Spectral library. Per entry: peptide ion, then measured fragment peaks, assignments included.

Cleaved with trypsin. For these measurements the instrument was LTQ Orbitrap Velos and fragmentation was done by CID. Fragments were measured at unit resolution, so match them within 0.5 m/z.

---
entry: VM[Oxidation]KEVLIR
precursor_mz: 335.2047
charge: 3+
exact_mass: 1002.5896
ions:
  - [129.06, 2]
  - [147.03, 3]
  - [160.11, 2]
  - [166.10, 6]
  - [169.06, 5]
  - [175.07, 5, "y1"]
  - [197.08, 7]
  - [199.14, 1]
  - [201.18, 11, "y3^2"]
  - [230.14, 2]
  - [236.06, 2]
  - [238.70, 4]
  - [243.27, 3]
  - [247.07, 5, "b2"]
  - [250.54, 3]
  - [252.67, 5]
  - [256.18, 4]
  - [262.03, 8]
  - [270.14, 4]
  - [272.33, 1]
  - [275.10, 2]
  - [276.23, 3]
  - [279.34, 5]
  - [284.37, 1]
  - [288.19, 100, "y2"]
  - [289.17, 6]
  - [290.21, 2]
  - [291.09, 2]
  - [292.45, 2]
  - [293.18, 3]
  - [299.91, 2]
  - [302.20, 26, "b5^2 or y7^3"]
  - [303.27, 2]
  - [304.19, 1]
  - [305.04, 1]
  - [307.14, 2]
  - [307.99, 5]
  - [309.80, 1]
  - [312.60, 3]
  - [313.92, 43]
  - [314.80, 2]
  - [315.86, 2]
  - [317.10, 7]
  - [318.10, 4]
  - [320.55, 2]
  - [322.38, 7]
  - [323.34, 4]
  - [325.41, 16]
  - [326.26, 19]
  - [327.30, 2]
  - [328.89, 21]
  - [329.59, 1]
  - [344.81, 27]
  - [358.72, 13, "b6^2"]
  - [361.48, 2]
  - [362.63, 2]
  - [370.81, 3]
  - [372.11, 2]
  - [375.22, 2, "b3"]
  - [379.37, 22, "y6^2"]
  - [387.83, 3]
  - [388.89, 2]
  - [390.15, 5]
  - [392.56, 2]
  - [393.23, 2]
  - [394.37, 2]
  - [395.41, 4]
  - [396.28, 2]
  - [401.30, 48, "y3"]
  - [402.32, 10, "y3+i"]
  - [405.30, 2]
  - [407.40, 2]
  - [411.25, 2]
  - [412.16, 2]
  - [415.43, 2]
  - [420.81, 10]
  - [426.31, 1]
  - [437.14, 3]
  - [442.36, 2]
  - [443.86, 9, "y7-H2O^2"]
  - [444.84, 3]
  - [445.68, 4]
  - [446.33, 1]
  - [451.12, 3]
  - [452.86, 84, "y7^2"]
  - [453.62, 2]
  - [471.30, 16]
  - [472.30, 5]
  - [476.40, 2]
  - [492.46, 2]
  - [493.36, 3]
  - [494.36, 2]
  - [500.33, 4, "y4"]
  - [504.22, 6, "b4"]
  - [505.29, 3]
  - [554.28, 2]
  - [603.34, 6, "b5"]
  - [604.22, 1, "b5+i"]
  - [617.43, 3]
  - [629.41, 2]
Estimated confidence: firm, 99%